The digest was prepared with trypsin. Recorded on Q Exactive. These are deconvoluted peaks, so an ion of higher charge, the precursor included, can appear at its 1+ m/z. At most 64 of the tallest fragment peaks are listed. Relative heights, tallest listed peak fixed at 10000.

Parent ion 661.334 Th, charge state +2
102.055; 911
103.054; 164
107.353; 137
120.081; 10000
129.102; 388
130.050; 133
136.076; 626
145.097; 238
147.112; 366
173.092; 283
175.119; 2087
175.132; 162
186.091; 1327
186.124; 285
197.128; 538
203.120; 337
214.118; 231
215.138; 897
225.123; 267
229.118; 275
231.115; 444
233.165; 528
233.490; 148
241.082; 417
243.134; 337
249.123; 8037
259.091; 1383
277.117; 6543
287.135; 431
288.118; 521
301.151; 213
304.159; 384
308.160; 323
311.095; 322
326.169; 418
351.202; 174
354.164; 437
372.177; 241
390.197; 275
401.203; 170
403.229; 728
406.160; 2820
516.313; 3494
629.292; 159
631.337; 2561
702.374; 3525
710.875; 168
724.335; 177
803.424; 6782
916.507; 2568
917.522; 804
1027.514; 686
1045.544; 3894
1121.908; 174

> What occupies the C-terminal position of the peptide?
R (arginine).

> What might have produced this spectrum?
FEELTADLVER 99%

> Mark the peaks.
m/z 102.06: Imm-E
m/z 120.08: Imm-F
m/z 145.10: int. TA-28
m/z 173.09: int. TA
m/z 175.12: y1
m/z 197.13: int. LT-18
m/z 215.14: int. LT
m/z 225.12: int. EL-18
m/z 229.12: int. DL
m/z 241.08: int. EE-18
m/z 243.13: int. EL
m/z 249.12: a2
m/z 259.09: int. EE
m/z 277.12: b2
m/z 287.14: y2-17
m/z 288.12: int. TAD
m/z 304.16: y2
m/z 354.16: int. EEL-18
m/z 372.18: int. EEL
m/z 401.20: int. LTAD
m/z 403.23: y3
m/z 406.16: b3
m/z 516.31: y4
m/z 631.34: y5
m/z 702.37: y6
m/z 803.42: y7
m/z 916.51: y8
m/z 1045.54: y9

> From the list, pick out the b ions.
b2 and b3.